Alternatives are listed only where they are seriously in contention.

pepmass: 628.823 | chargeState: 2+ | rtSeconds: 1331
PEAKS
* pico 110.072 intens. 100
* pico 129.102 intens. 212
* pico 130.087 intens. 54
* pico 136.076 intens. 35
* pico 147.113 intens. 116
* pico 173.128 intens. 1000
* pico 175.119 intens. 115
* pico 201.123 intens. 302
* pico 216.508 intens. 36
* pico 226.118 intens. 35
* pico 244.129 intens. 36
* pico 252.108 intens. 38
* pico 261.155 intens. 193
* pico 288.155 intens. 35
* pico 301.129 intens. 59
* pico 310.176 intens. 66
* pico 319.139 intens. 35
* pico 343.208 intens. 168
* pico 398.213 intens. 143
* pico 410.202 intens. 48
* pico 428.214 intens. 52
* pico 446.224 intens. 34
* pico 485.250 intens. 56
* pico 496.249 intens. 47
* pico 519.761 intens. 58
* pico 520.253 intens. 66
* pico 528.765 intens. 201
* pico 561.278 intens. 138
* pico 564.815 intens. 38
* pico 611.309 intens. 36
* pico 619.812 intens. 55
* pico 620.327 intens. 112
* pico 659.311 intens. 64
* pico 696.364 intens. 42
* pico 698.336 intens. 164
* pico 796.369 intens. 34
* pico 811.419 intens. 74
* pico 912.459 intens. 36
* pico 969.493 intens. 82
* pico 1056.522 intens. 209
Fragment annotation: 147.113 (y1 +K), 261.155 (y2 +N), 398.213 (y3 +H), 561.278 (y4 +Y), 698.336 (y5 +H), 811.419 (y6 +I), 912.459 (y7 +T), 969.493 (y8 +G), 485.250 (y8^2), 1056.522 (y9 +S), 528.765 (y9^2), 201.123 (b2 +SL), 288.155 (b3 +S), 446.224 (b5 +GT), 696.364 (b7 +IH), 129.102 (y1-H2O), 130.087 (y1-NH3), 244.129 (y2-NH3), 519.761 (y9-H2O^2), 520.253 (y9-NH3^2), 428.214 (b5-H2O), 173.128 (a2), 619.812 (precursor-H2O^2), 252.108 (internal-HN), 301.129 (internal-HY), 110.072 (immonium H), 136.076 (immonium Y)
Call: SLSGTIHYHNK
How sure: secure
PTMs: none
Calculated monoisotopic mass: 1255.6309 Da
Intensity explained: 81%
Bond coverage: 9 of 10
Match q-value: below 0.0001
Protein match: Glycerol-3-phosphate acyltransferase 3 (Gpat3, Q8C0N2)
Residues: 205-215

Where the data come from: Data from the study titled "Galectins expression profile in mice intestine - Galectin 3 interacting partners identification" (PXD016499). The sample was obtained from Mus musculus. The sample: strain: C57BL/6; material: jejunum enterocytes. Enzyme: trypsin. The fragmentation method was HCD.